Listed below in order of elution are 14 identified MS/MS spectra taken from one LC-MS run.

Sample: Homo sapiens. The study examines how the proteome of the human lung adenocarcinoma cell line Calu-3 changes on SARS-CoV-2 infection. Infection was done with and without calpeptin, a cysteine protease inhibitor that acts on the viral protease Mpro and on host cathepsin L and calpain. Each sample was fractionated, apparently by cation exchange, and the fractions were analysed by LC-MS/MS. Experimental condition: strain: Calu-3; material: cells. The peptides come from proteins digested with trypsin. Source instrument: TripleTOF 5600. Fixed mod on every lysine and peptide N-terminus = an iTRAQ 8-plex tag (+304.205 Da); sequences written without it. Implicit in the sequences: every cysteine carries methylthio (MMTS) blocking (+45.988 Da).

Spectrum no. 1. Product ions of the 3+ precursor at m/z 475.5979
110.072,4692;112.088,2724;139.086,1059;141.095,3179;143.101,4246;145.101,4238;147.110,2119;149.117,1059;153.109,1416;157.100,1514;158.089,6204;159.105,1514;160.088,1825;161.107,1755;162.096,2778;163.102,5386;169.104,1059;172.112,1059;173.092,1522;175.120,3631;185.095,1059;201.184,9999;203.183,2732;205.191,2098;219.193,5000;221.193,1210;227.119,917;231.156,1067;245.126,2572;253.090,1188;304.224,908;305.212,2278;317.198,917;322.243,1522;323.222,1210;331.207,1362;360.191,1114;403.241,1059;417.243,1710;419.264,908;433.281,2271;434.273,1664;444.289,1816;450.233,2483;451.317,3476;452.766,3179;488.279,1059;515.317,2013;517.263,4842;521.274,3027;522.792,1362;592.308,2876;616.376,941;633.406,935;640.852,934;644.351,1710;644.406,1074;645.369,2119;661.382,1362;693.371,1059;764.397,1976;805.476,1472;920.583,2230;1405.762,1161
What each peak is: [(175.120, "y(1) +R"), (450.233, "y(4) +STS"), (521.274, "y(5) +A"), (592.308, "y(6) +A"), (764.397, "y(8) +AT"), (231.156, "b(1)++ +R"), (661.382, "b(3) +AE"), (417.243, "b(5)++ +AT"), (452.766, "b(6)++ +A"), (488.279, "b(7)++ +A"), (158.089, "y(1)-NH3"), (245.126, "y(2)-NH3"), (515.317, "b(2)-NH3"), (522.792, "b(8)-H2O++"), (633.406, "a(3)"), (112.088, "Imm-R-NH3"), (305.212, "whole tag")]
Top candidate: RAEATAASTSR
P(correct): 0.99
PTMs: only the fixed ones; Backbone bonds with an ion: 6 of 10; Species: Homo sapiens; Order taken from the database: A2-E3, A4-T5, S8-S10

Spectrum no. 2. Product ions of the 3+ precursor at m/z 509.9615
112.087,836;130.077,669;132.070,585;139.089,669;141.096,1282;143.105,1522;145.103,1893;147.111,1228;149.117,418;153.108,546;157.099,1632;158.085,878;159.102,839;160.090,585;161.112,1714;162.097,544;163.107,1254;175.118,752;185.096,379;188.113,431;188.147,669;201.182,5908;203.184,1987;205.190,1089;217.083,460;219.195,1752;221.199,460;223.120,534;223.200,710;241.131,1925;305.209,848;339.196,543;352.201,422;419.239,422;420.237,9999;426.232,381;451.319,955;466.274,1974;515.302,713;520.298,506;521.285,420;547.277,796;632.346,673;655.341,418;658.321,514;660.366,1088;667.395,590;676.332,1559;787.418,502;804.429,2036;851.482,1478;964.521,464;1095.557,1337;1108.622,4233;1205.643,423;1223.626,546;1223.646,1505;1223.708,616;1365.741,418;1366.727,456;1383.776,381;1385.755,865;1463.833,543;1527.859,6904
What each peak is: [(451.319, "y(1) +K"), (667.395, "y(3) +SE"), (851.482, "y(5) +PS"), (1108.622, "y(7) +TR"), (420.237, "b(1) +D"), (521.285, "b(2) +T"), (339.196, "b(3)++ +R"), (660.366, "b(3)-NH3"), (1527.859, "precursor"), (112.087, "Imm-R-NH3"), (305.209, "whole tag")]
Top candidate: DTRPSSEK
P(correct): 0.85
PTMs: only the fixed ones; Backbone bonds with an ion: 5 of 7; Species: Homo sapiens; Order taken from the database: P4-S5, S6-E7

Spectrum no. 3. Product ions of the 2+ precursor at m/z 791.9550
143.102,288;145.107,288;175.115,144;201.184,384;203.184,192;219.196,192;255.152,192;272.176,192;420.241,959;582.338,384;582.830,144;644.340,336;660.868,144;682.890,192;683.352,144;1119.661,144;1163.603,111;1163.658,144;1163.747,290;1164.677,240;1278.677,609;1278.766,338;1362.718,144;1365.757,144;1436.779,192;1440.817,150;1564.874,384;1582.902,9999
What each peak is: [(272.176, "y(2) +PR"), (644.340, "y(6)"), (1163.658, "y(8) +SK"), (582.338, "y(8)++"), (420.241, "b(1) +D"), (1582.902, "precursor")]
Top candidate: DSKPSSTPR
P(correct): 0.90
PTMs: only the fixed ones; Backbone bonds with an ion: 3 of 8; Species: Homo sapiens; Order taken from the database: S2-K3, P4-T7, P8-R9

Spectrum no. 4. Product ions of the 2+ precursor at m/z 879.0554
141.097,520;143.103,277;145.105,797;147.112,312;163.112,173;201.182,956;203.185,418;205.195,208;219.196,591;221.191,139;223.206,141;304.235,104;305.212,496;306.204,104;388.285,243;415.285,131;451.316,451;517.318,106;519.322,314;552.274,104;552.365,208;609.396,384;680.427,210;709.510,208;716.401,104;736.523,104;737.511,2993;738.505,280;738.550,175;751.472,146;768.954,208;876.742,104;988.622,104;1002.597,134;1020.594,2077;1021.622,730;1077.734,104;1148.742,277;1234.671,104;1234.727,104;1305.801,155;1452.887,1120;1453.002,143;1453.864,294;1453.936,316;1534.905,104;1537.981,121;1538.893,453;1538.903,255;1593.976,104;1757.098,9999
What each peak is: [(451.316, "y(1) +K"), (552.365, "y(2) +T"), (609.396, "y(3) +G"), (680.427, "y(4) +A"), (751.472, "y(5) +A"), (1020.594, "y(8) +PAT"), (737.511, "b(1) +K"), (1148.742, "b(6)"), (1002.597, "y(8)-H2O"), (988.622, "b(4)-H2O"), (709.510, "a(1)"), (1757.098, "precursor"), (305.212, "whole tag")]
Top candidate: KPATAAGTK
P(correct): 0.99
PTMs: only the fixed ones; Backbone bonds with an ion: 6 of 8; Species: Homo sapiens; Order taken from the database: P2-T4

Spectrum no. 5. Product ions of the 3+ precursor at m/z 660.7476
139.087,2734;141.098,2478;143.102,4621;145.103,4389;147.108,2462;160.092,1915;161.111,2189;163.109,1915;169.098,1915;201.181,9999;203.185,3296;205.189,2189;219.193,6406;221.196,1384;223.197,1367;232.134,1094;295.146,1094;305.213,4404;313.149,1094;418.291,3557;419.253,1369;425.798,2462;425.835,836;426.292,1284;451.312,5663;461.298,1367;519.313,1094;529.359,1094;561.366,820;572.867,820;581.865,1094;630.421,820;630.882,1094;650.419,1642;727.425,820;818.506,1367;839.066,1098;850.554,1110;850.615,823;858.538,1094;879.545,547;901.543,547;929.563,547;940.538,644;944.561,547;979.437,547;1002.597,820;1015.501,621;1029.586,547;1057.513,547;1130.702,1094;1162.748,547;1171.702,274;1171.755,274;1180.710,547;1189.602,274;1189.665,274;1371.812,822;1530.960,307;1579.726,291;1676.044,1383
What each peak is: [(451.312, "y(1) +K"), (650.419, "y(3) +AQ"), (818.506, "y(5) +PA"), (418.291, "b(1) +L"), (425.798, "b(2)++ +K"), (1162.748, "b(5) +PTN"), (581.865, "b(5)++"), (572.867, "b(5)-H2O++")]
Top candidate: LKPTNPAAQK
P(correct): 0.90
PTMs: only the fixed ones; Backbone bonds with an ion: 5 of 9; Species: Homo sapiens; Order taken from the database: P3-N5, P6-A7, A8-Q9

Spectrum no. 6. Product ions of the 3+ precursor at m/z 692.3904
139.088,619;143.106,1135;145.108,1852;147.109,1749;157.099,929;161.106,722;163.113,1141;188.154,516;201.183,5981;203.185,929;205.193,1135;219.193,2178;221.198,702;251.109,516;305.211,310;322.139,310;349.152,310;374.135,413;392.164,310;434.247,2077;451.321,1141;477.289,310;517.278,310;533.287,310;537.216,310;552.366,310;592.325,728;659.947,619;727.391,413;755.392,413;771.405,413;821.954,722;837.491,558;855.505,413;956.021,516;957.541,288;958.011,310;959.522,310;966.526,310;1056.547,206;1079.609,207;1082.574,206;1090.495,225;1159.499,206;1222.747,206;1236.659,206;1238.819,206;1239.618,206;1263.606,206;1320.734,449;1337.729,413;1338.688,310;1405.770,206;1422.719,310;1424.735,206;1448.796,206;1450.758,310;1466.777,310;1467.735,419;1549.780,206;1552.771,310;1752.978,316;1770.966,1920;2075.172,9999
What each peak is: [(451.321, "y(1) +K"), (552.366, "y(2) +T"), (837.491, "y(5) +PST"), (434.247, "b(1) +E"), (592.325, "b(3) +TG"), (755.392, "b(4) +Y"), (1082.574, "b(7) +VVE"), (727.391, "a(4)"), (2075.172, "precursor"), (305.211, "whole tag")]
Top candidate: ETGYVVERPSTTK
P(correct): 0.90
PTMs: only the fixed ones; Backbone bonds with an ion: 7 of 12; Species: Homo sapiens; Order taken from the database: T2-G3, V5-E7, P9-T11

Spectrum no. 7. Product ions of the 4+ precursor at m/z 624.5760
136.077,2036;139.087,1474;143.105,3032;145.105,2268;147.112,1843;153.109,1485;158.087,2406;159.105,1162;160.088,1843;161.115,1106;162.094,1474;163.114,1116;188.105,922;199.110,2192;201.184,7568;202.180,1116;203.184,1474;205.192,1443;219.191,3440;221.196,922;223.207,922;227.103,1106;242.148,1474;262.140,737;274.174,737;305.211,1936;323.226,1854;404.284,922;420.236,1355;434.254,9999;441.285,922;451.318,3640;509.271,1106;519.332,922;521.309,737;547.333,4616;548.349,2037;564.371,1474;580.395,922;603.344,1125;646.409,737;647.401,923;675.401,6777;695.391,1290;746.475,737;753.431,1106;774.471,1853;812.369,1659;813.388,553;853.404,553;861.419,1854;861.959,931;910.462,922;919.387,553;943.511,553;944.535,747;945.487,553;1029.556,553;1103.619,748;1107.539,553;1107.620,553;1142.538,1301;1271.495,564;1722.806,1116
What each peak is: [(451.318, "y(1) +K"), (695.391, "y(3) +DE"), (910.462, "y(5) +SQ"), (861.419, "y(12)++"), (434.254, "b(1) +E"), (547.333, "b(2) +L"), (675.401, "b(3) +Q"), (774.471, "b(4) +V"), (647.401, "a(3)"), (746.475, "a(4)"), (305.211, "whole tag")]
Top candidate: ELQVPEENRADSQDEK
P(correct): 0.90
PTMs: only the fixed ones; Backbone bonds with an ion: 7 of 15; Order taken from the database: P5-D11, S12-Q13, D14-E15

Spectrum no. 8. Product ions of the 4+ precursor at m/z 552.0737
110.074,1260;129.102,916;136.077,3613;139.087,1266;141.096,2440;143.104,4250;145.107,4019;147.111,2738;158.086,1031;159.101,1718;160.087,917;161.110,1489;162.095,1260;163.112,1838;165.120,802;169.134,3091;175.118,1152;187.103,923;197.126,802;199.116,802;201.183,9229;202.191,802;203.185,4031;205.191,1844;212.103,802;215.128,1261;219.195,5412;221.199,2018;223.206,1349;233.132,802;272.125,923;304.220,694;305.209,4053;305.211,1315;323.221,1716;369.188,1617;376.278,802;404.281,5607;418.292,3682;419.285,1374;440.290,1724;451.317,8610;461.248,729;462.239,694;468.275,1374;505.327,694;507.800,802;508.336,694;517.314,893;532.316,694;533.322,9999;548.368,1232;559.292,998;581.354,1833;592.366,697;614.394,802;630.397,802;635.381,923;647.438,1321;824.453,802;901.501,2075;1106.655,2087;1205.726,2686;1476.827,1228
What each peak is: [(451.317, "y(1) +K"), (647.438, "y(3) +PV"), (1106.655, "y(7)"), (1205.726, "y(8) +V"), (1476.827, "y(11) +GDV"), (404.281, "b(1) +V"), (533.322, "b(2) +E"), (901.501, "b(6)"), (505.327, "a(2)"), (272.125, "int VGD"), (369.188, "int RDP"), (305.211, "whole tag")]
Top candidate: VEPVGDVVSTRDPVK
P(correct): 0.99
PTMs: only the fixed ones; Backbone bonds with an ion: 8 of 14; Species: Homo sapiens; Order taken from the database: P3-V4, G5-D6, S9-D12, P13-V14

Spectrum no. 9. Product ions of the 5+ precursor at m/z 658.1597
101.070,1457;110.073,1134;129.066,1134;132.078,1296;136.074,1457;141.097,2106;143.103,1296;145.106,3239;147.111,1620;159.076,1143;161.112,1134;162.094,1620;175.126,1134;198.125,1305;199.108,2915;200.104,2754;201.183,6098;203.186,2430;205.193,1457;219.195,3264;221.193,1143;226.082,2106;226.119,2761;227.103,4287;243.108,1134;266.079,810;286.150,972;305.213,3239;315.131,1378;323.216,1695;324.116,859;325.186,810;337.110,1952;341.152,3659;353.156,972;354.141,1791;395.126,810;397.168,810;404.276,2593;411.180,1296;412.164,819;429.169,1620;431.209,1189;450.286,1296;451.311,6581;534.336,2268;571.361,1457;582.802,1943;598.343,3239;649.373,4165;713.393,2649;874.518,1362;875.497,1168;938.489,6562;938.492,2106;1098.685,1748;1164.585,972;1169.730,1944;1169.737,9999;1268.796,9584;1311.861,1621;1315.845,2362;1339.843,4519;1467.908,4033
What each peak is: [(451.311, "y(1) +K"), (598.343, "y(2) +M(+15.99)"), (713.393, "y(3) +D"), (938.492, "y(5) +PQ"), (1164.585, "y(7) +PE"), (582.802, "y(7)++"), (404.276, "b(1) +V"), (1098.685, "b(7)"), (1169.730, "b(8) +A"), (1268.796, "b(9) +V"), (1339.843, "b(10) +A"), (1467.908, "b(11) +Q"), (315.131, "int QGE"), (325.186, "int PQV"), (429.169, "int NQGE"), (101.070, "Imm-Q"), (305.213, "whole tag")]
Top candidate: VLRPQVTAVAQQNQGEVPEPQDM(+15.99)K
P(correct): 0.90
PTMs: oxidation on M23; Backbone bonds with an ion: 11 of 23; Species: Homo sapiens; Order taken from the database: L2-T7, Q12-V17, P18-E19, P20-Q21

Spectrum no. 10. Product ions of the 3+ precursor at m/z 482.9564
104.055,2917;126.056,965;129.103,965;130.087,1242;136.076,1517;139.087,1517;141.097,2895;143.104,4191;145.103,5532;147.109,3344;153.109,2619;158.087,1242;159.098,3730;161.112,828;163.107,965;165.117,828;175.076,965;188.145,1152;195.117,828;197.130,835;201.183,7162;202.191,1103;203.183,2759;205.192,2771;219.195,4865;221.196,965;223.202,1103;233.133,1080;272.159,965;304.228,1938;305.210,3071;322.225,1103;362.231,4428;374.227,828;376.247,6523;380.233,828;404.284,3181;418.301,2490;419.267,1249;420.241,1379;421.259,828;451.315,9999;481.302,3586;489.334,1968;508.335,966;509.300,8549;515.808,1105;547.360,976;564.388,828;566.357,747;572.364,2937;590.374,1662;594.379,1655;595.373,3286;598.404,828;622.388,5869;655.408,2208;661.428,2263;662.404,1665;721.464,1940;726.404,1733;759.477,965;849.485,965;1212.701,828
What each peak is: [(451.315, "y(1) +K"), (655.408, "y(3) +GF"), (376.247, "b(1) +A"), (489.334, "b(2) +I"), (590.374, "b(3) +T"), (661.428, "b(4) +A"), (849.485, "b(6) +MG"), (572.364, "b(3)-H2O"), (104.055, "Imm-M")]
Top candidate: AITAMGFK
P(correct): 0.95
PTMs: only the fixed ones; Backbone bonds with an ion: 7 of 7; Species: Homo sapiens; Order taken from the database: none

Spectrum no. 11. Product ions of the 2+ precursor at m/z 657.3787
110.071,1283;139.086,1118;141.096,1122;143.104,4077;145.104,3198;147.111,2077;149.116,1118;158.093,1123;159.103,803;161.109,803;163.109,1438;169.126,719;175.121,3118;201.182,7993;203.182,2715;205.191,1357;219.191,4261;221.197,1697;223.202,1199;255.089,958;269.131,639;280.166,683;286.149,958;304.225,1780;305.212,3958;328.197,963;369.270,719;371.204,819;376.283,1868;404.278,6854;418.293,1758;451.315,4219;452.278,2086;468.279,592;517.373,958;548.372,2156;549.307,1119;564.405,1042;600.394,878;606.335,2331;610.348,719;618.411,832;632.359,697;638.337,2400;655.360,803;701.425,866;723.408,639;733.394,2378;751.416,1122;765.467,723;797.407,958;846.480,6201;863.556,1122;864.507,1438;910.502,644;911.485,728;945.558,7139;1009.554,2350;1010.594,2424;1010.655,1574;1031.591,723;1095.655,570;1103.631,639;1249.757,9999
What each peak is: [(175.121, "y(1) +R"), (549.307, "y(4) +FVQ"), (797.407, "y(6) +TM(+15.99)"), (404.278, "b(1) +V"), (517.373, "b(2) +I"), (618.411, "b(3) +T"), (158.093, "y(1)-NH3"), (286.149, "y(2)-NH3"), (632.359, "y(5)-CH4SO"), (600.394, "b(3)-H2O"), (376.283, "a(1)"), (305.212, "whole tag")]
Top candidate: VITM(+15.99)FVQR
P(correct): 0.90
PTMs: oxidation on M4; Backbone bonds with an ion: 5 of 7; Species: Homo sapiens; Order taken from the database: F5-Q7

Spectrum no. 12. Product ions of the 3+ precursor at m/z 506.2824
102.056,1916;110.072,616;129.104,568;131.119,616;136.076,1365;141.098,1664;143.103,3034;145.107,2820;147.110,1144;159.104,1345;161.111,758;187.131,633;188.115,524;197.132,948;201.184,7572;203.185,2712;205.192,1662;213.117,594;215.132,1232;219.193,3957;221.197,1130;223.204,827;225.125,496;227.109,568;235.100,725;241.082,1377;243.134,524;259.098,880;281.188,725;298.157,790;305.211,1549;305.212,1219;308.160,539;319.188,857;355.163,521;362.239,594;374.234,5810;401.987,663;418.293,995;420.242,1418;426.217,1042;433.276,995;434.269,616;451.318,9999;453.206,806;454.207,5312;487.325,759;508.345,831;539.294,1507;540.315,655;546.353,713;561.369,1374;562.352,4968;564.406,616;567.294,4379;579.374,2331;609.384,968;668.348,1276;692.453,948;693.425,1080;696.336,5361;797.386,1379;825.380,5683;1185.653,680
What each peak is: [(451.318, "y(1) +K"), (579.374, "y(2) +Q"), (692.453, "y(3) +L"), (454.207, "b(1) +C"), (567.294, "b(2) +L"), (696.336, "b(3) +E"), (825.380, "b(4) +E"), (561.369, "y(2)-H2O"), (562.352, "y(2)-NH3"), (426.217, "a(1)"), (539.294, "a(2)"), (668.348, "a(3)"), (797.386, "a(4)"), (102.056, "Imm-E"), (305.212, "whole tag")]
Top candidate: CLEELQK
P(correct): 0.99
PTMs: only the fixed ones; Backbone bonds with an ion: 6 of 6; Species: Homo sapiens; Order taken from the database: none

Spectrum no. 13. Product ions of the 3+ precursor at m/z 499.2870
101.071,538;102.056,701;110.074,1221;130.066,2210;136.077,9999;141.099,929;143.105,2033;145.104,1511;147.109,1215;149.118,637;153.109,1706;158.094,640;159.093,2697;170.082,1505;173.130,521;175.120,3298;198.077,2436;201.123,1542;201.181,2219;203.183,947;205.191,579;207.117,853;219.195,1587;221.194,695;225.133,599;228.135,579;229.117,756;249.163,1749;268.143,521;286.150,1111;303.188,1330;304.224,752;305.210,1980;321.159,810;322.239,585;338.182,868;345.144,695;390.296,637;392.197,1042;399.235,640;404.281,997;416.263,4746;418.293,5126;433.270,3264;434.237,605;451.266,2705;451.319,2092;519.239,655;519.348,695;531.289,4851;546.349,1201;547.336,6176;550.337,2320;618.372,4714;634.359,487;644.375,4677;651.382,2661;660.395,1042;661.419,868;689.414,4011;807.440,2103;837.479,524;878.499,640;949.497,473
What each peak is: [(175.120, "y(1) +R"), (416.263, "y(3) +LQ"), (531.289, "y(4) +D"), (644.375, "y(5) +L"), (807.440, "y(6) +Y"), (949.497, "y(8) +AA"), (418.293, "b(1) +L"), (547.336, "b(2) +E"), (618.372, "b(3) +A"), (689.414, "b(4) +A"), (158.094, "y(1)-NH3"), (286.150, "y(2)-NH3"), (399.235, "y(3)-NH3"), (390.296, "a(1)"), (519.348, "a(2)"), (661.419, "a(4)"), (201.123, "int LD-CO"), (229.117, "int LD"), (101.071, "Imm-Q"), (102.056, "Imm-E"), (136.077, "Imm-Y"), (305.210, "whole tag")]
Top candidate: LEAAYLDLQR
P(correct): 0.99
PTMs: only the fixed ones; Backbone bonds with an ion: 8 of 9; Species: Homo sapiens; Order taken from the database: L8-Q9

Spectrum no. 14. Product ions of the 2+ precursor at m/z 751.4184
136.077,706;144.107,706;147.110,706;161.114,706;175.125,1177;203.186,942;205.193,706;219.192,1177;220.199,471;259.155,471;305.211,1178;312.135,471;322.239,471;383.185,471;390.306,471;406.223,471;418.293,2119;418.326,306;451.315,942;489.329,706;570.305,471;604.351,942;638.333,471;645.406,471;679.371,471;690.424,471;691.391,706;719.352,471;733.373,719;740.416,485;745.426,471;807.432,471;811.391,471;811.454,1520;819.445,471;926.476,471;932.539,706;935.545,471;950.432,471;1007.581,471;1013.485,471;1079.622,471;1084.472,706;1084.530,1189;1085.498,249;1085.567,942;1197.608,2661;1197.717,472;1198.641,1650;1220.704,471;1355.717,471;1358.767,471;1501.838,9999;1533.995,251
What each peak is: [(570.305, "y(4)"), (740.416, "y(6) +GI"), (811.454, "y(7) +A"), (406.223, "y(7)++"), (926.476, "y(8) +D"), (1013.485, "y(9) +S"), (1084.530, "y(10) +A"), (418.293, "b(1) +L"), (489.329, "b(2) +A"), (691.391, "b(4) +SD"), (819.445, "b(6) +AG"), (932.539, "b(7) +I"), (1079.622, "b(8) +F"), (390.306, "a(1)"), (1501.838, "precursor"), (305.211, "whole tag")]
Top candidate: LASDAGIFFTR
P(correct): 0.99
PTMs: only the fixed ones; Backbone bonds with an ion: 8 of 10; Species: Homo sapiens; Order taken from the database: F9-R11